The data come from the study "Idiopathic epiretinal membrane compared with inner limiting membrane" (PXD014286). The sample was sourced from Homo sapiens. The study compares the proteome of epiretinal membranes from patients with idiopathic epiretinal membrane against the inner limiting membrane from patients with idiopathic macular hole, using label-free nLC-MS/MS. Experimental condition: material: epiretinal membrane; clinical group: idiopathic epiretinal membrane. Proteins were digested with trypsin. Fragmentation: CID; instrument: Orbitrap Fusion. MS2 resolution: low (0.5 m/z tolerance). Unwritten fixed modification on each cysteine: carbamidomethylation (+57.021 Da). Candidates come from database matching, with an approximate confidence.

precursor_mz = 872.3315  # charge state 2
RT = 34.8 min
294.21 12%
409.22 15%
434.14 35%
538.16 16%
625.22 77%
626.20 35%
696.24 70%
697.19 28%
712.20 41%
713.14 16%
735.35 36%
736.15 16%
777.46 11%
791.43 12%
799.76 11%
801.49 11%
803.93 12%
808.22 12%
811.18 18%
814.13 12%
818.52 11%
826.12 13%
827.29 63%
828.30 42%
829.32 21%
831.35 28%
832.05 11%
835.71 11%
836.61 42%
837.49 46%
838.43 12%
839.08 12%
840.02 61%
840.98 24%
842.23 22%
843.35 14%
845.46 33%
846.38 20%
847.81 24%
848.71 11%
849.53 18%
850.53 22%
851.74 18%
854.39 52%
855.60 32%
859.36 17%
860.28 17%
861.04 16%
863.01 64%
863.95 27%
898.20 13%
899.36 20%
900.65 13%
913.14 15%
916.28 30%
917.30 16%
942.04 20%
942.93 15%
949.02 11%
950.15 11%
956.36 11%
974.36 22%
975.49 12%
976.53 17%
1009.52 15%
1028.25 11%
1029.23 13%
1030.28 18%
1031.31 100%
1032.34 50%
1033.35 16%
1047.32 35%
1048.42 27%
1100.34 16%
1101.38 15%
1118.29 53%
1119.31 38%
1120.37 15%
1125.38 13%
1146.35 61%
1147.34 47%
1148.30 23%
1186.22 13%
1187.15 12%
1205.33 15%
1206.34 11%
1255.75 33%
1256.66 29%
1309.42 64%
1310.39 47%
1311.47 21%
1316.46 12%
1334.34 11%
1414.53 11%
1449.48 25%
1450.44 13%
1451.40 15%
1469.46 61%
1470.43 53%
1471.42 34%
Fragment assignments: y8+ at 1028.25 | y9+ +P at 1125.38 | b9+ at 831.35 | precursor-H2O++ at 863.01
Peptide matches:
* ADSGACGPDSCPYCAR (confidence 0.65)
Neutral mass: 1742.648 Da